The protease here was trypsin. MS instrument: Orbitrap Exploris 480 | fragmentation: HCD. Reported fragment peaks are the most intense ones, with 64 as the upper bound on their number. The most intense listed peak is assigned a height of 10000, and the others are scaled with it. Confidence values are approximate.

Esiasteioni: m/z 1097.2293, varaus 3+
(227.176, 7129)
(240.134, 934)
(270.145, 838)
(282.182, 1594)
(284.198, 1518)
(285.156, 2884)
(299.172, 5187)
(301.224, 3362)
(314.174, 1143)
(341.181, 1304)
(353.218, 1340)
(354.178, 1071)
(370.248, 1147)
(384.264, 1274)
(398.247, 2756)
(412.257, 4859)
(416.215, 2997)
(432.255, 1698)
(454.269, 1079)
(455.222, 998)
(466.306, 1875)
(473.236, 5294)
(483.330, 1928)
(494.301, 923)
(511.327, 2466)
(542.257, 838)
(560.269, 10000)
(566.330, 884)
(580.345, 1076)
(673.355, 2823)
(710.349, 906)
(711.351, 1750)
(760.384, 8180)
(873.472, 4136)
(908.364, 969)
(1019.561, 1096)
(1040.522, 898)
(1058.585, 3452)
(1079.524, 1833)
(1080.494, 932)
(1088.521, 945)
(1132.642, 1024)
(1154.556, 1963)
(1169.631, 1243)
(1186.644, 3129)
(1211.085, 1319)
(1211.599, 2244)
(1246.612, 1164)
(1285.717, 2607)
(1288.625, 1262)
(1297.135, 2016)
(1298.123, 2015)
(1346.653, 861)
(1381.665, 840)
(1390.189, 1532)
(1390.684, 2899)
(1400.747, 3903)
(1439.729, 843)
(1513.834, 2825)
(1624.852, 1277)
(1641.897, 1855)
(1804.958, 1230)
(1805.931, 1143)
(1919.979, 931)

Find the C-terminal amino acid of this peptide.
Lysine, written K.

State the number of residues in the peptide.
It has 30 residues.

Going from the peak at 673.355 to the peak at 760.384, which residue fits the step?
It works out to 87.029, which fits serine (S) (residue mass 87.032).

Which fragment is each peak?
416.22: y4, 473.24: y5, 560.27: y6, 673.36: y7, 760.38: y8, 873.47: y9, 1058.59: y10, 1186.64: y11, 1285.72: y12, 1400.75: y13, 1513.83: y14, 1641.90: y15, 1804.96: y16, 1154.56: y20²⁺, 1211.09: y21²⁺, 1246.61: y22²⁺, 1297.14: y23²⁺, 1346.65: y24²⁺, 1390.19: y25²⁺, 1439.73: y26²⁺, 227.18: b2, 284.20: b3, 412.26: b4, 511.33: b5, 455.22: y5-H2O, 542.26: y6-H2O, 1169.63: y11-NH3, 1624.85: y15-NH3, 1088.52: y19-NH3²⁺, 1288.63: y23-NH3²⁺, 1381.67: y25-NH3²⁺, 494.30: b5-NH3, 580.35: b6-H2O, 384.26: a4, 483.33: a5, 285.16: internal GQV, 299.17: internal LGQ, 1390.68: y25²⁺ iso1

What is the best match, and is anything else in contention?
LLGQVSVTALDNC(+57.02)NYQLDVQK(+57.02)LSISGPDGK
Reliability: very likely, 90%

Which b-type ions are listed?
b2, b3, b4 and b5.